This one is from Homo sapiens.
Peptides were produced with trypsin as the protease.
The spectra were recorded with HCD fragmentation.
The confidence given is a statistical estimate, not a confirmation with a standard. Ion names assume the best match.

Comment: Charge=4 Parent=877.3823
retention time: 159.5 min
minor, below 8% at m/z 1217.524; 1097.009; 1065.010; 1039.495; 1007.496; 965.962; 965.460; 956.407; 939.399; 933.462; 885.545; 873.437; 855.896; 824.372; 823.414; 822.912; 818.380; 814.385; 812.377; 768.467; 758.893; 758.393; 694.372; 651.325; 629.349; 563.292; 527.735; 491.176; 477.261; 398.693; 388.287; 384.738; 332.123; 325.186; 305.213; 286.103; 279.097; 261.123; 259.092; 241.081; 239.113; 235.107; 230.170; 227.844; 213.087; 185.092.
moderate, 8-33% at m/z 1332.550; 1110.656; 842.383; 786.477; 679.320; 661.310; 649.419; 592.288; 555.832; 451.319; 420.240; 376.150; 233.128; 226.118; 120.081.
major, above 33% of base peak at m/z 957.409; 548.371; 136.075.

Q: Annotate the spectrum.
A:
  120.081 imm(F)
  136.075 imm(Y)
  185.092 internal-DP-CO
  213.087 internal-DP
  226.118 internal-PQ
  233.128 internal-PY-CO
  239.113 internal-HT
  241.081 internal-EE-H2O
  259.092 internal-EE
  261.123 internal-PY
  279.097 internal-YD
  305.213 intact tag
  325.186 internal-PQV
  376.150 internal-YDP
  384.738 y4-H2O++
  420.240 b1
  451.319 y1
  477.261 b2
  491.176 internal-DPYD
  548.371 y2
  555.832 y7++
  563.292 internal-PQVHT
  592.288 b3
  629.349 y8++
  649.419 y3
  651.325 a4
  661.310 b4-H2O
  679.320 b4
  758.393 y10++
  758.893 y10++ isotope
  768.467 y4-H2O
  786.477 y4
  814.385 a5
  822.912 y11++
  823.414 y11++ isotope
  824.372 b5-H2O
  842.383 b5
  873.437 y12++
  885.545 y5
  939.399 b6-H2O
  957.409 b6
  965.460 y14-H3PO4++
  965.962 y14-H3PO4++ isotope
  1110.656 y7
  1217.524 b8
  1332.550 b9

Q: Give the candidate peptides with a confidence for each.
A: (+304.21)-DGDSYDPYDFS(+79.97)DTEEEM(+15.99)PQVHTPK(+304.21), 95%; else (+304.21)-DGDSYDPYDFSDT(+79.97)EEEM(+15.99)PQVHTPK(+304.21), 5%
The site of the modification is ambiguous.

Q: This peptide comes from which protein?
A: DNA replication licensing factor MCM3 (MCM3, P25205), residues 701 to 724.

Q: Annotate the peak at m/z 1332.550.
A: What appears at m/z 1332.550 is b9, namely the first 9 residues (DGDSYDPYD), charge 1+.